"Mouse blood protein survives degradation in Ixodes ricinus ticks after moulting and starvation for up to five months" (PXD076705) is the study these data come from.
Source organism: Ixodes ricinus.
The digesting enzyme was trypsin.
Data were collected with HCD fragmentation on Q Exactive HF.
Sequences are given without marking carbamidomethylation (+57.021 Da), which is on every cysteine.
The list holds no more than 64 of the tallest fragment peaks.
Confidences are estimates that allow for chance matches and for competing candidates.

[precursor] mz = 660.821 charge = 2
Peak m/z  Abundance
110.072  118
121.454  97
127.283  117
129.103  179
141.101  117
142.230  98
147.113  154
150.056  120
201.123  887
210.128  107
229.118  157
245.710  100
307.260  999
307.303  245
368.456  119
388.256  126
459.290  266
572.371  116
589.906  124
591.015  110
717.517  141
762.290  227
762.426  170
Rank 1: DIEDM(ox)ELALQK, 0.99
PTMs: oxidation on M5
Formula: C55H93N13O22S
Intensity explained: 39%
Cleavages seen: 5 of 10
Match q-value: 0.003
Neutral mass: 1319.627 Da
Residues whose order the peaks leave open: D1-I2, E3-E6, L9-Q10
Peak labels: 129.103 y1-H2O, 147.113 y1, 201.123 a2, 229.118 b2, 388.256 y3, 459.290 y4, 572.371 y5